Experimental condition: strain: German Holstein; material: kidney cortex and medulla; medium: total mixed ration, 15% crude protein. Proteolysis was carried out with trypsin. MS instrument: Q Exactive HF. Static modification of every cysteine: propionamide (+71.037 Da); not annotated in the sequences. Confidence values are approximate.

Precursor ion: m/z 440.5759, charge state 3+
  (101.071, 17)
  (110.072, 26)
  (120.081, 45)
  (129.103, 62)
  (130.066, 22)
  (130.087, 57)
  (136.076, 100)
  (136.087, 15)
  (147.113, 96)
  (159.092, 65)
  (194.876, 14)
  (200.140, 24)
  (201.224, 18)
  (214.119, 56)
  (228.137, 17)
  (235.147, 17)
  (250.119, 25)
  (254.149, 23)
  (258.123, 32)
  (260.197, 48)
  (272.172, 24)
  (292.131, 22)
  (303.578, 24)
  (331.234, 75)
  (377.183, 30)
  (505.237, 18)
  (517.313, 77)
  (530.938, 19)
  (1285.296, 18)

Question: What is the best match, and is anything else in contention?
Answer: VNYQANIWALK
How sure: 99%

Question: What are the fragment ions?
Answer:
- imm(Q), 101.071
- y1-H2O, 129.103
- y1-NH3, 130.087
- imm(Y), 136.076
- y1, 147.113
- imm(W), 159.092
- b2, 214.119
- int(WA), 258.123
- y2, 260.197
- int(YQ), 292.131
- y3, 331.234
- b3, 377.183
- b4, 505.237
- y4, 517.313

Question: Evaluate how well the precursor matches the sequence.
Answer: +1.9 ppm, based on a calculated m/z of 440.5751.

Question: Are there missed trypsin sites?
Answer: It has none.